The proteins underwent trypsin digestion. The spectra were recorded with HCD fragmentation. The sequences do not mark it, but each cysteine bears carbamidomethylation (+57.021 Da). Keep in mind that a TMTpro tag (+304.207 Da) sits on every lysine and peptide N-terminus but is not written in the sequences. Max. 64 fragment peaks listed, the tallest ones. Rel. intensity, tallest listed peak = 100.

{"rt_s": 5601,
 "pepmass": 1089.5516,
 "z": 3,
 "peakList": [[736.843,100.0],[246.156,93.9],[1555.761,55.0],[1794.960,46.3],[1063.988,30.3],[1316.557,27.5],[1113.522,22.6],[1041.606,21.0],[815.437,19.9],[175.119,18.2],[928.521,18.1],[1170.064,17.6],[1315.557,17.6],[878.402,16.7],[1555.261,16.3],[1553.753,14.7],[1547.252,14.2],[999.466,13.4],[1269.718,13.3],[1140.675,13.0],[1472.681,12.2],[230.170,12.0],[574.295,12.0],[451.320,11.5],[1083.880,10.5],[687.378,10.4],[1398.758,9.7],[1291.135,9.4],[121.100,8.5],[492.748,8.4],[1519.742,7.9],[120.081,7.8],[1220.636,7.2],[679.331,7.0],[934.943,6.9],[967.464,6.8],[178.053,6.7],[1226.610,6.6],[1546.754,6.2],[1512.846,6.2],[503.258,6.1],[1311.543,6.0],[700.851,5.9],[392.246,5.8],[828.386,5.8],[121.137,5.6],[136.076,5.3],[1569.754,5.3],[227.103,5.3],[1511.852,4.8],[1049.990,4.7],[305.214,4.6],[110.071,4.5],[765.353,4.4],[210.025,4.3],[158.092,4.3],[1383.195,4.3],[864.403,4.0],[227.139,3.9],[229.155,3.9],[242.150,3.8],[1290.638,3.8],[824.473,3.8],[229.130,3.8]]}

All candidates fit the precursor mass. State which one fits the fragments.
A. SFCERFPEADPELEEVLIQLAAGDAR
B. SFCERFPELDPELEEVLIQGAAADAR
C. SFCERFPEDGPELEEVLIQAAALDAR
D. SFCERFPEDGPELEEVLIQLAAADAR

Candidate D: SFCERFPEDGPELEEVLIQLAAADAR.

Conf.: 0.99
Fragment matches:
  120.08 F immonium
  158.09 y1-17
  175.12 y1
  227.10 int PE
  229.13 y2-17
  242.15 int IQ
  246.16 y2
  305.21 tag ion
  392.25 b1
  492.75 b5^2
  503.26 y5
  574.30 y6
  679.33 b8^2
  687.38 y7
  736.84 b9^2
  765.35 b10^2
  815.44 y8
  828.39 b4
  878.40 b12^2
  928.52 y9
  934.94 b13^2
  967.46 b5-17
  999.47 b14^2
  1041.61 y10
  1063.99 b15^2
  1083.88 p-17^3
  1113.52 b16^2
  1140.68 y11
  1170.06 b17^2
  1226.61 b18^2
  1269.72 y12
  1290.64 b19^2
  1291.14 b19^2 M+1
  1398.76 y13
  1472.68 b9
  1511.85 y14
  1512.85 y14 M+1
  1546.75 b25^2
  1547.25 b25^2 M+1
  1794.96 y17